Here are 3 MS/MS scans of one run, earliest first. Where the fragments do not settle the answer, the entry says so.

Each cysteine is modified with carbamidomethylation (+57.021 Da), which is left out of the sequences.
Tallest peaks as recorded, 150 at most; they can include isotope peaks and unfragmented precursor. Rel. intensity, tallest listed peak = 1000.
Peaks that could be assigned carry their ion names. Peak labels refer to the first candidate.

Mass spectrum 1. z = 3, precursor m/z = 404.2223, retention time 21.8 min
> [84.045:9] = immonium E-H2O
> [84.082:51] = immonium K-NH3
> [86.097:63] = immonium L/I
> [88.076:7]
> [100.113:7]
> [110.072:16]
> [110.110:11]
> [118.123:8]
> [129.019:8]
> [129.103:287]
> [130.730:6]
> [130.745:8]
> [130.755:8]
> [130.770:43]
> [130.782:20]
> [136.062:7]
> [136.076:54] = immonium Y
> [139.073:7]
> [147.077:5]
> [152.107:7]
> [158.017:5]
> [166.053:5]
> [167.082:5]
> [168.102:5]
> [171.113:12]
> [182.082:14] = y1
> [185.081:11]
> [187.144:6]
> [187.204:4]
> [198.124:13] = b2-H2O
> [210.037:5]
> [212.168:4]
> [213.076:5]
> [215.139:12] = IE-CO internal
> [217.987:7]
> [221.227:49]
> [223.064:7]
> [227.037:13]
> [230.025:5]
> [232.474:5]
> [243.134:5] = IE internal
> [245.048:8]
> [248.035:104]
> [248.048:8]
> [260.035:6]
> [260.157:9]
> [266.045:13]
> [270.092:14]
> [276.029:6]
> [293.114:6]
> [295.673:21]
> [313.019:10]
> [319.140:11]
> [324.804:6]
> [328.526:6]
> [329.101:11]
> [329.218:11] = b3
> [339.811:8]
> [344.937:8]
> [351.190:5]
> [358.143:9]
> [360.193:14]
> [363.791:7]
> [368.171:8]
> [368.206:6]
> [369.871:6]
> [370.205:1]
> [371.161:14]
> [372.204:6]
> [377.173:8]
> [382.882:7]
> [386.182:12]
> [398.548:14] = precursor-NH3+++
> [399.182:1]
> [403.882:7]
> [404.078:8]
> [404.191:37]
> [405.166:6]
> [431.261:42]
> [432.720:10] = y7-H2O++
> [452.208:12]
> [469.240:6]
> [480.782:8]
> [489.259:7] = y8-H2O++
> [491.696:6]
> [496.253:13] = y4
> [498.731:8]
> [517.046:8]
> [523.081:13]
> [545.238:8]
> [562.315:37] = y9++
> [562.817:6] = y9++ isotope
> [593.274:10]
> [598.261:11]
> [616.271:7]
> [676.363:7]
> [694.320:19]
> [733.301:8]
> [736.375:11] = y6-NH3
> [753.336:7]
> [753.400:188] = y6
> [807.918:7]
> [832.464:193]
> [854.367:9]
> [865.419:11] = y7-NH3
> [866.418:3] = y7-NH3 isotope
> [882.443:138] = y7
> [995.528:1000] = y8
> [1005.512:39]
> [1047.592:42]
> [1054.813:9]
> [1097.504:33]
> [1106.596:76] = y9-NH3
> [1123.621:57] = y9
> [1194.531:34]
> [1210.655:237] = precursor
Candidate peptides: {"SKIETRGTRY": 0.95}
Share of listed intensity explained: 56%
Measured neutral mass: 1209.645 Da
Stretches of unproven order: T5-R6, G7-R9

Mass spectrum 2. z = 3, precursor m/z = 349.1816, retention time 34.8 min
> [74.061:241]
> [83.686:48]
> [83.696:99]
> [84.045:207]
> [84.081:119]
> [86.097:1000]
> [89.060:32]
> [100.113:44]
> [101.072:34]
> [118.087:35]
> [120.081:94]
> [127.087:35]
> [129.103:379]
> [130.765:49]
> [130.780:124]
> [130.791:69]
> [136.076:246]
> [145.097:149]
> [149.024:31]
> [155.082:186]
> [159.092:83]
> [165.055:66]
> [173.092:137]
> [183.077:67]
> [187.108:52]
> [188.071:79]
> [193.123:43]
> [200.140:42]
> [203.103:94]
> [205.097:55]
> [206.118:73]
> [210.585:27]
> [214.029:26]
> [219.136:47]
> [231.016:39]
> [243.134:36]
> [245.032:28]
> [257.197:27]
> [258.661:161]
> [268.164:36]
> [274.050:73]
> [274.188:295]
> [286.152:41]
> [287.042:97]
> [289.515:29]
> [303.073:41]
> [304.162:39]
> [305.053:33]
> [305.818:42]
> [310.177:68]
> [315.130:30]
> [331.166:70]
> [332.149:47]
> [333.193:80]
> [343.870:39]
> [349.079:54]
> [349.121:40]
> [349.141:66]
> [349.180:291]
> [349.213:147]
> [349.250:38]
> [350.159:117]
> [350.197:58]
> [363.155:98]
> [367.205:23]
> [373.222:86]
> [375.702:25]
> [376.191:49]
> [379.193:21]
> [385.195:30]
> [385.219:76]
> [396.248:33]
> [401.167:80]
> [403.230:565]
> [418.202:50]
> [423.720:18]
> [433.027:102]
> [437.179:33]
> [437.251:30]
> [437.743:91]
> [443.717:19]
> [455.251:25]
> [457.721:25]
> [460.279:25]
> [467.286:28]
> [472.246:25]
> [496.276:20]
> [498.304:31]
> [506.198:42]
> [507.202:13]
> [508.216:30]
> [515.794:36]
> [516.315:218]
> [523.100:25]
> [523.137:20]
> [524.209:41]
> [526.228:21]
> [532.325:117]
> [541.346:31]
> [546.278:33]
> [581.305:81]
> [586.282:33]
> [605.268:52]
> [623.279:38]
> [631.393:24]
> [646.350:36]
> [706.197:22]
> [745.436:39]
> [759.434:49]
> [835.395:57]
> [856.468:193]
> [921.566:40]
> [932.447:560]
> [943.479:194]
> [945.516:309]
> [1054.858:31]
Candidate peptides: not identified
Measured neutral mass: 1044.523 Da
A peptide near this m/z would explain some peaks: TAENVAKKW (3+, m/z 349.53): b2 173.092, y1 205.097, y2 333.193, y4 532.325, b6 586.282, y5 631.393, y6 745.436, y8 945.516

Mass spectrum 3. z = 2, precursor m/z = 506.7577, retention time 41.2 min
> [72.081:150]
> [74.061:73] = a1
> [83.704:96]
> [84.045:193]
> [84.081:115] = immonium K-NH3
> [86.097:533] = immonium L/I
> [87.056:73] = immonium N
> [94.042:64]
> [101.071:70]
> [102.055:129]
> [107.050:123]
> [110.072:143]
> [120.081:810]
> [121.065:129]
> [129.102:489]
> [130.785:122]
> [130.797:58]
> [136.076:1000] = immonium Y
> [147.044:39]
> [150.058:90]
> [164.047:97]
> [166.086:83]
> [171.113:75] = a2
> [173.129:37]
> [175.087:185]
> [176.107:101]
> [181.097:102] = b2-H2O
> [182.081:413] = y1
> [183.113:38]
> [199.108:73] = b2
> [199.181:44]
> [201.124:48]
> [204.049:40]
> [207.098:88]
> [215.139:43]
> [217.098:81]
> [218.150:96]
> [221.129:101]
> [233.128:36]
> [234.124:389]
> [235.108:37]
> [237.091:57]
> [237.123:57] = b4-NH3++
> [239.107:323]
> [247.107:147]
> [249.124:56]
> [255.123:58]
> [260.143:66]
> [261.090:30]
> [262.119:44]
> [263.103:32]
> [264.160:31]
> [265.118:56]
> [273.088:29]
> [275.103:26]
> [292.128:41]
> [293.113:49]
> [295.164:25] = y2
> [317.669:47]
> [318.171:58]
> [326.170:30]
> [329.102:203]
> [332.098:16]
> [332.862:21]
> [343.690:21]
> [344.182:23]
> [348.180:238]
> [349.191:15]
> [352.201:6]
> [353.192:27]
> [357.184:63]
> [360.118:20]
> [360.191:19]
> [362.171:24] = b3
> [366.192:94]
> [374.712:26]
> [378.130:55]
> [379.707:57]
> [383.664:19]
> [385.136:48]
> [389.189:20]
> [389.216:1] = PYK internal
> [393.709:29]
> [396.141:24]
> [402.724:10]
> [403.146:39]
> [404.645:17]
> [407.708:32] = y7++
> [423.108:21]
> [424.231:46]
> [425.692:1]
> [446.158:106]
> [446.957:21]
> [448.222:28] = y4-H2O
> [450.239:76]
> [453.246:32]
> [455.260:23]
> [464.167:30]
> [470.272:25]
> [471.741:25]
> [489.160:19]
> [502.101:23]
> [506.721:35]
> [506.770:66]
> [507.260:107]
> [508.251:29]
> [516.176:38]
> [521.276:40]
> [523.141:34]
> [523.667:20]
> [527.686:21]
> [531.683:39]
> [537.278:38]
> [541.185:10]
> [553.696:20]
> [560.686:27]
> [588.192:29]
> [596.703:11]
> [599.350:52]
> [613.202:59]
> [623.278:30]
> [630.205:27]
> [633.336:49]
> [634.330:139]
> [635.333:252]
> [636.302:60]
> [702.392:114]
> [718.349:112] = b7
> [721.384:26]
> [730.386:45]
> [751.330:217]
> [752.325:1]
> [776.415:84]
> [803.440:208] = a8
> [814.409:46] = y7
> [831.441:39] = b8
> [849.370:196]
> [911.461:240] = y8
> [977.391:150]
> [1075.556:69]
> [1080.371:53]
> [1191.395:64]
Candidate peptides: {"TPYKGGNLY": 0.65}
Measured neutral mass: 1011.501 Da

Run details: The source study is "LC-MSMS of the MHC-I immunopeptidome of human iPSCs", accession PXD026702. Organism of origin: Homo sapiens. The study profiles MHC class I-presented peptides of human induced pluripotent stem cells to find pluripotency-associated peptides that could serve as shared tumor-specific antigens. Three iPSC lines were analysed either untreated or after interferon gamma treatment to raise MHC-I levels, each in two technical injections. Enzyme field: none; sample not digested. MS instrument: Q Exactive HF.